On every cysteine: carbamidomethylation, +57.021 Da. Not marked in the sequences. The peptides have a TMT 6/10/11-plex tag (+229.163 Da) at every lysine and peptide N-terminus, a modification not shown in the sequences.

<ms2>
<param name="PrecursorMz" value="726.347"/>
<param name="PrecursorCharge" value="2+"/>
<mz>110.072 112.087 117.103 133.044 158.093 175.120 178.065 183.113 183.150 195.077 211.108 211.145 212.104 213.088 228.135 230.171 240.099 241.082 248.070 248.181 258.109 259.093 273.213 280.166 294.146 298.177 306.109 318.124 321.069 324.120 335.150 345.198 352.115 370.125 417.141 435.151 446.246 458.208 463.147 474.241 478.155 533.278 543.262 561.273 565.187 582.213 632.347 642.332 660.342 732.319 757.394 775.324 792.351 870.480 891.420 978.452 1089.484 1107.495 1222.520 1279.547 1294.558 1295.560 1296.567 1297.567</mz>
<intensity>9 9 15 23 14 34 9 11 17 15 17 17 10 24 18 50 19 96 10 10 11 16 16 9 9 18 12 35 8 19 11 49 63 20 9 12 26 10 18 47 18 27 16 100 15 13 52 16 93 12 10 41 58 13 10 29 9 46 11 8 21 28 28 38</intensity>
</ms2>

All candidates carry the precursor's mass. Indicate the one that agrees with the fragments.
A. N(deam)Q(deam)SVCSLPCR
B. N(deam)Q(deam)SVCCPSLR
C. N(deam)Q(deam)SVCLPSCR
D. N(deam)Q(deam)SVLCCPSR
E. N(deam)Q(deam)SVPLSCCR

Option: E; peptide: N(deam)Q(deam)SVPLSCCR. Matches (b and y ions) = 10 for A, 9 for B, 10 for C, 9 for D and 13 for E.

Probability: 99%
Annotation: 112.087 = imm R-NH3 | 133.044 = imm C(cam) | 158.093 = y1-NH3 | 175.120 = y1 | 183.150 = internal PL-CO | 211.145 = internal PL | 230.171 = whole tag | 248.070 = internal SC | 280.166 = internal PLS-H2O | 298.177 = internal PLS | 318.124 = y2-NH3 | 321.069 = internal CC | 335.150 = y2 | 345.198 = b1 | 446.246 = a2 | 458.208 = internal PLSC | 474.241 = b2 | 478.155 = y3-NH3 | 533.278 = a3 | 543.262 = b3-H2O | 561.273 = b3 | 565.187 = y4-NH3 | 582.213 = y4 | 632.347 = a4 | 642.332 = b4-H2O | 660.342 = b4 | 757.394 = b5 | 775.324 = y6-NH3 | 792.351 = y6 | 870.480 = b6 | 891.420 = y7 | 978.452 = y8 | 1089.484 = y9-H2O | 1107.495 = y9